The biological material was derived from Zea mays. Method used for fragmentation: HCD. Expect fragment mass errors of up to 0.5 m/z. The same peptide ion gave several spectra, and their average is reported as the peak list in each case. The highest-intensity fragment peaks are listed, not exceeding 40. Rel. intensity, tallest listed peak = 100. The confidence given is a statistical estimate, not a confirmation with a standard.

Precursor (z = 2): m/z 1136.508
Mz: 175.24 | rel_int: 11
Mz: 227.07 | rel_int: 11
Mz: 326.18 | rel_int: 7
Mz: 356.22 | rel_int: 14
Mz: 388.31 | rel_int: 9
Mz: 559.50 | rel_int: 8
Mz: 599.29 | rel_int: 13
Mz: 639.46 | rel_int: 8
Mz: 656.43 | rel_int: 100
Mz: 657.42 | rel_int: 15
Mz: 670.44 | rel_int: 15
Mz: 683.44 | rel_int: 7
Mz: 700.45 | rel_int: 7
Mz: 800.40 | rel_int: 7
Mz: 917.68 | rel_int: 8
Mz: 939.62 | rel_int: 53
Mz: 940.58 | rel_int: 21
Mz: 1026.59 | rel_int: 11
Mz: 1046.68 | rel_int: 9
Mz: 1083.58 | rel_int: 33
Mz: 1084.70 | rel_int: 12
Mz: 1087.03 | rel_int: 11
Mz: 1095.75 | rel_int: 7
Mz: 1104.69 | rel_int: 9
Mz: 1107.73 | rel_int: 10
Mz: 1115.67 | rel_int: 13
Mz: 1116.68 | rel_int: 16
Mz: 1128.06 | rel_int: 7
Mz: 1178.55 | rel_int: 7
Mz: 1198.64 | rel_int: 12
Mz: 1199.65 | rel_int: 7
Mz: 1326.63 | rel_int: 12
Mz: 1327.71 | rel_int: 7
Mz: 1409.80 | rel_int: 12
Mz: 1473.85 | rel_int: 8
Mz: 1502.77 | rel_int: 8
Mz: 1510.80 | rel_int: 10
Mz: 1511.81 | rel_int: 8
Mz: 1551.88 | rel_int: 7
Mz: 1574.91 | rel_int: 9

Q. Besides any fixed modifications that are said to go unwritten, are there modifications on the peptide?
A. Yes. The peptide carries the following: oxidation on M8.

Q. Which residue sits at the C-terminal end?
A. R = arginine.

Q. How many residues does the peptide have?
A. Peptide length = 20 residues.

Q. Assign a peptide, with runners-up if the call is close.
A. VPEEGWTM(+15.99)QDGSPWPGNNVR [high, 98%]

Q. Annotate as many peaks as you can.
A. y_6 at 656.43 | y_8 at 939.62 | y_10 at 1083.58 | y_8 iso1 at 940.58 | y_6 iso1 at 657.42 | a_6 at 670.44 | y_12 at 1326.63 | y_11 at 1198.64 | y_10 iso1 at 1084.70 | y_19^2 at 1087.03 | y_9 at 1026.59 | y_1 at 175.24 | y_14 at 1574.91 | a_9 at 1046.68 | y_3 at 388.31 | y_6-17 at 639.46 | y_5 at 559.50 | y_13 at 1473.85 | y_11 iso1 at 1199.65 | y_12 iso1 at 1327.71 | b_3 at 326.18

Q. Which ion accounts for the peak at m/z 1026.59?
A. Identity of m/z 1026.59: y_9 - the last 9 residues (SPWPGNNVR), charge 1+.

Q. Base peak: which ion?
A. The ion y_6 gives the peak at m/z 656.43; it corresponds to the last 6 residues (PGNNVR), charge 1+.

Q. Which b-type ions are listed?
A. b3.